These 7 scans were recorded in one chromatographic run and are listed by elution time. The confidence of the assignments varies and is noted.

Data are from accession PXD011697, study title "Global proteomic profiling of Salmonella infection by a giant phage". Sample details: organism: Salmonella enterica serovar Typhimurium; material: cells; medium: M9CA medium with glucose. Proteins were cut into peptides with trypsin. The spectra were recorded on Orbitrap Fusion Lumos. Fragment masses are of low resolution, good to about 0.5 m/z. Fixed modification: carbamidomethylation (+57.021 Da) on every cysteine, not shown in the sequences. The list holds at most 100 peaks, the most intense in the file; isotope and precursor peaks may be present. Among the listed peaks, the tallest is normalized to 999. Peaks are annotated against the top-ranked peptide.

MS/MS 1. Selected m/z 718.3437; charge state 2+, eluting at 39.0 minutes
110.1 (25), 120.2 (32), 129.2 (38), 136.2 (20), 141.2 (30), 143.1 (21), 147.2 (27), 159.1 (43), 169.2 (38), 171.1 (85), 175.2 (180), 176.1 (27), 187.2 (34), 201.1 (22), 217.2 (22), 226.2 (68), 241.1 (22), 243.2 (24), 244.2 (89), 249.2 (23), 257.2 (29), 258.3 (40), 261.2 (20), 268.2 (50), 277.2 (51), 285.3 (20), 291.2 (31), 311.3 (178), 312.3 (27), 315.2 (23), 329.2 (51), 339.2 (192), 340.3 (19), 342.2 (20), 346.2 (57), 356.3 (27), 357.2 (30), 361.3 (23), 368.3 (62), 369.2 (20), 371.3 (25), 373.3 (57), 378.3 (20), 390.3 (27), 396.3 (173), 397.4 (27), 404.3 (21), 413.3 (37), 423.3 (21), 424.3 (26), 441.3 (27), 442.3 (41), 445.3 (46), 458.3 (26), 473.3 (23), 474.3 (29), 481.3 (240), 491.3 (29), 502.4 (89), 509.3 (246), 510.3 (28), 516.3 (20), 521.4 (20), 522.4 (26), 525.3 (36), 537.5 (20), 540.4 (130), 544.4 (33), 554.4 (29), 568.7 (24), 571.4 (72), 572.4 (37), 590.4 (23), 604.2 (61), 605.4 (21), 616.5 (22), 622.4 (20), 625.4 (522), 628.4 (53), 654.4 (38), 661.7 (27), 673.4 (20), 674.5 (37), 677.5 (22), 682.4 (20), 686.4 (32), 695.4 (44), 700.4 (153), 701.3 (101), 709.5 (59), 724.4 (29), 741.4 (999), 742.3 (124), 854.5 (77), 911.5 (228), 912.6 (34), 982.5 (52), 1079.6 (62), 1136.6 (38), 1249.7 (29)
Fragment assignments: none made
Sequences that fit: no confident match

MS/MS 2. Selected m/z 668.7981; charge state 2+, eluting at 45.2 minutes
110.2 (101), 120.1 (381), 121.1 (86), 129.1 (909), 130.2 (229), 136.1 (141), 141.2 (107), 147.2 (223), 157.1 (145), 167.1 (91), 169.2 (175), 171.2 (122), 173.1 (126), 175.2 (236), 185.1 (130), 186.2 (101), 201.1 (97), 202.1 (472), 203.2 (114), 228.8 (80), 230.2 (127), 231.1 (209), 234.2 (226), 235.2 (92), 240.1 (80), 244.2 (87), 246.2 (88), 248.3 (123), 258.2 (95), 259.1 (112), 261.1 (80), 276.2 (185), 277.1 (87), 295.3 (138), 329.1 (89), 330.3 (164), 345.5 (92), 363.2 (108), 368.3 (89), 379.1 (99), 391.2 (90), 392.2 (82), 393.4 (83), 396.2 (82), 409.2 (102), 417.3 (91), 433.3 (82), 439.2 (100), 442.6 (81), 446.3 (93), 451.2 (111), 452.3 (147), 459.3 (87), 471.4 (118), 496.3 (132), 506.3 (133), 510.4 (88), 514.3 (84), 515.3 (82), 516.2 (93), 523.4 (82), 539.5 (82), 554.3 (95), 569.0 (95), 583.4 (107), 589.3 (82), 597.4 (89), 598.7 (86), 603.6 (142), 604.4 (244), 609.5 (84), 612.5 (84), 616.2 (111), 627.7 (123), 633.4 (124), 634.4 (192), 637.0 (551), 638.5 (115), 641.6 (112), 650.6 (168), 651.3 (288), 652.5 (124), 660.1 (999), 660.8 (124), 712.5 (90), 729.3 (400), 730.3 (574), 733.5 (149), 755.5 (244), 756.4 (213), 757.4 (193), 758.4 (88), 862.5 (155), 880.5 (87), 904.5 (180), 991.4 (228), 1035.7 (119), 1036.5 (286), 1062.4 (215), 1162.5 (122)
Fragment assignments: none made
Sequences that fit: unknown

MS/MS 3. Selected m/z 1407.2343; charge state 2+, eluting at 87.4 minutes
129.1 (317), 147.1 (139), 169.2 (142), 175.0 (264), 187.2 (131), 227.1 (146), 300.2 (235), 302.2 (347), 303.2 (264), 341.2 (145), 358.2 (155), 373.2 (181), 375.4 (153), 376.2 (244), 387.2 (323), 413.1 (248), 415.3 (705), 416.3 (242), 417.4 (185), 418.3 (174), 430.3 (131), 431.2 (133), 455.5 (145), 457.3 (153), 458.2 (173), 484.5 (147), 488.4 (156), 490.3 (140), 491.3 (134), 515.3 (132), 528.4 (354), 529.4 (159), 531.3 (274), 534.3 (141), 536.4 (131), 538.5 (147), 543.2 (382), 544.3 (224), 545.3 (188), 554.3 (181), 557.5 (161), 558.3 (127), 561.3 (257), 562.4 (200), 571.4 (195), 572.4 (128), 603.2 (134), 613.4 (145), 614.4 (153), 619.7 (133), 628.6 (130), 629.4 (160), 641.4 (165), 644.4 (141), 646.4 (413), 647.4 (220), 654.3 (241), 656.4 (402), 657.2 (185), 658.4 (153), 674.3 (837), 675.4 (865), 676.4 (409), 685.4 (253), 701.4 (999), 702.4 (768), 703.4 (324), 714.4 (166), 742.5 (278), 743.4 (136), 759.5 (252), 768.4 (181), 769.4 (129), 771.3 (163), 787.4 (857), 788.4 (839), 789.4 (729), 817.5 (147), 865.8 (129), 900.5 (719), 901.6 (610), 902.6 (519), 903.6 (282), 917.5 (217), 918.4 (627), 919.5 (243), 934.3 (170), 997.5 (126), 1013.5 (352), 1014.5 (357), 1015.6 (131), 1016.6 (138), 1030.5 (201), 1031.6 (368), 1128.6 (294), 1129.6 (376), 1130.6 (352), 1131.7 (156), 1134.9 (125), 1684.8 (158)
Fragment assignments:
175.0,y1 +R
900.5,y7
1128.6,y9 +LD
187.2,b2 +DA
997.5,y8-18
169.2,b2-18
629.4,b6-18 or b12^2
771.3,y6 or b8-18
Sequences that fit:
#1 DAEFIAAANPRTMLALLDENIQLQR [very likely, 90%]

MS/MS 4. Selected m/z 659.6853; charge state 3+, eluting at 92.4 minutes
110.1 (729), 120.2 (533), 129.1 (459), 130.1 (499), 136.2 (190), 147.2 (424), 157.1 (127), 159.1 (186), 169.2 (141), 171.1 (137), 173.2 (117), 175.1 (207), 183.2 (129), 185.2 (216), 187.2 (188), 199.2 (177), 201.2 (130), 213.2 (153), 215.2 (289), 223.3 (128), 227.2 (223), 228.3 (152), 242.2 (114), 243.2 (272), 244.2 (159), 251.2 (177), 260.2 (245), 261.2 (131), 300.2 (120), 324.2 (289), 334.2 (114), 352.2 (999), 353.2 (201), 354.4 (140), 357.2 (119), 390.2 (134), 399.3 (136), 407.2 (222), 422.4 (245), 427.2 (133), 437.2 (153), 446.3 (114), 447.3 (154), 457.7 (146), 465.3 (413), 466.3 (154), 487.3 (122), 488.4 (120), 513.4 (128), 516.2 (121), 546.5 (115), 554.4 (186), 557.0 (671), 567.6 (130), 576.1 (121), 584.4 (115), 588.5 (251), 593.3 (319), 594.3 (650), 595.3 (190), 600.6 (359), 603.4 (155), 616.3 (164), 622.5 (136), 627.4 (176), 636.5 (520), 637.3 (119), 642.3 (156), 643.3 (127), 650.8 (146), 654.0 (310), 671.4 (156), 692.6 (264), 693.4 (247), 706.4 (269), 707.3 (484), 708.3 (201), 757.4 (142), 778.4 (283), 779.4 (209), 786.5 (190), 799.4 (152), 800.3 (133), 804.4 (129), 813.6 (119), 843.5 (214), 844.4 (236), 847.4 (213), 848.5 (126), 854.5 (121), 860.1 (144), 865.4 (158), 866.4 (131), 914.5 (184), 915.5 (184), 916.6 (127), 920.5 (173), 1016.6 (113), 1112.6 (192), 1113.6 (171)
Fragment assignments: none made
Sequences that fit: no reliable match

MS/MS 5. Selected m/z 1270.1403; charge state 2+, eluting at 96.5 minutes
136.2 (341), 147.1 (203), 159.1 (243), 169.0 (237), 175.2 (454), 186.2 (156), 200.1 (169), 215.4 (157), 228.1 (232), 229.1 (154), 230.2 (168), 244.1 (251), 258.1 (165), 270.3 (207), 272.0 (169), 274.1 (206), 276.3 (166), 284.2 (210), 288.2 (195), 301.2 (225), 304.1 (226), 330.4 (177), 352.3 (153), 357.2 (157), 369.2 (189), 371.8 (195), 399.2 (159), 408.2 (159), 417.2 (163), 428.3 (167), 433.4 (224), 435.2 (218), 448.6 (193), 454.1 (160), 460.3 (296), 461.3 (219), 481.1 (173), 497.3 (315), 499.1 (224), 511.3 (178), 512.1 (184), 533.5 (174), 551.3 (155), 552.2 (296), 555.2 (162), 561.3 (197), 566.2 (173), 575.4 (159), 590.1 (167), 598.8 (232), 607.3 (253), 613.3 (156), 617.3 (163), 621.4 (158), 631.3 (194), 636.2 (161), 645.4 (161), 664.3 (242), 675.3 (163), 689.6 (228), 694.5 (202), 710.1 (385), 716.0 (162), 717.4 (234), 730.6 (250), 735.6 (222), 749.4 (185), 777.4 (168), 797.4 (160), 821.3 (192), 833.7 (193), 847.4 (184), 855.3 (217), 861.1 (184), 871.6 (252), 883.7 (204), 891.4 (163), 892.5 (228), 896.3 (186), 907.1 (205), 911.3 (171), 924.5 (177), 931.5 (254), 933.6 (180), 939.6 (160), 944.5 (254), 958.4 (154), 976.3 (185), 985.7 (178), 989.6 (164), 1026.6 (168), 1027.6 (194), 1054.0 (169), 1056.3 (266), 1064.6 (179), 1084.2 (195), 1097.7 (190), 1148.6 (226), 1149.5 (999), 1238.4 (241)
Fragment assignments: none made
Sequences that fit: unknown

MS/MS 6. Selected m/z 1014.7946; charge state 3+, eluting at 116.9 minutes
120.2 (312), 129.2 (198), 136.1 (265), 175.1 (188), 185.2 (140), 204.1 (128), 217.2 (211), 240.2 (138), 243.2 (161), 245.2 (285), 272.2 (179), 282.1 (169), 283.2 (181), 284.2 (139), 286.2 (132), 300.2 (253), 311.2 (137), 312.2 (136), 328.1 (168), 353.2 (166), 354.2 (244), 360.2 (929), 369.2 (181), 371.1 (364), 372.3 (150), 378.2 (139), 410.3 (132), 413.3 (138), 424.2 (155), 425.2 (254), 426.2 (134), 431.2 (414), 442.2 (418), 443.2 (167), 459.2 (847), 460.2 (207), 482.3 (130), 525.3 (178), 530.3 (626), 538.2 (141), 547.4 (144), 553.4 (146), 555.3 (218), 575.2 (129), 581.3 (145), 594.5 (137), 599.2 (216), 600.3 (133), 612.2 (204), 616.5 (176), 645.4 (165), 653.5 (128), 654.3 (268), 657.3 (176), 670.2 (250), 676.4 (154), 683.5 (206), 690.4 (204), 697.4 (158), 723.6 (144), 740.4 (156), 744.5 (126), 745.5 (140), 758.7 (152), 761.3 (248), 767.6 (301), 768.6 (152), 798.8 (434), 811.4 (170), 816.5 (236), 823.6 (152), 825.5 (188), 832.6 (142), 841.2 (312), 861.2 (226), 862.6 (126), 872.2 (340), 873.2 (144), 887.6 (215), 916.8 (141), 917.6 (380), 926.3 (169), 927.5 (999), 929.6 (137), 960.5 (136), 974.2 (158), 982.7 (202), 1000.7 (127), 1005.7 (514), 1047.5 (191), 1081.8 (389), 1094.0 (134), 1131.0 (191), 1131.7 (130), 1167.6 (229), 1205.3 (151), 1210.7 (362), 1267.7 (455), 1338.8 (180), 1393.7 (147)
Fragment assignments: none made
Sequences that fit: none found

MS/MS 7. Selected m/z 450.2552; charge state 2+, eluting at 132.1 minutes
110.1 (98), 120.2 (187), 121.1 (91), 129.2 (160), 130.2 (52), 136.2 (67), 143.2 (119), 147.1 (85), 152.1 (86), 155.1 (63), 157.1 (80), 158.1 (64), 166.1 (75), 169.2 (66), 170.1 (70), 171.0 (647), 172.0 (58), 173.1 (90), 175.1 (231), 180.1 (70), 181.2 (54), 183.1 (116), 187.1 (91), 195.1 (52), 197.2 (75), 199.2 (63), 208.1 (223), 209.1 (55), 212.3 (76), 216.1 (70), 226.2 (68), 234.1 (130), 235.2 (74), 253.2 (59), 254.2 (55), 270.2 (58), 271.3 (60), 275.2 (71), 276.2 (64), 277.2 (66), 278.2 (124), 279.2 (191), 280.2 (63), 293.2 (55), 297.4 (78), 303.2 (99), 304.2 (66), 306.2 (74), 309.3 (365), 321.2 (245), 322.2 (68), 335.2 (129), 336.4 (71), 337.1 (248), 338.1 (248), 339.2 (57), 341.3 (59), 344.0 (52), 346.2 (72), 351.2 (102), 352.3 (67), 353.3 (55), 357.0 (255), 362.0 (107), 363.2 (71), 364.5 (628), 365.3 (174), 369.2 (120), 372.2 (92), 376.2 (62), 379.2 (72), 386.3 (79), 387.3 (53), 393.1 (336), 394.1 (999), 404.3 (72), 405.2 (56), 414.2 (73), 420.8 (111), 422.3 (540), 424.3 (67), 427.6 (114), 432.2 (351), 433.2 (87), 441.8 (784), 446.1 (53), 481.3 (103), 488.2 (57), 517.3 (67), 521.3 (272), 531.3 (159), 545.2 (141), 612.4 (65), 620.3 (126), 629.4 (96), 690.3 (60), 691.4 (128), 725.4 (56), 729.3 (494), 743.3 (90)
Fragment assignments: none made
Sequences that fit: unidentified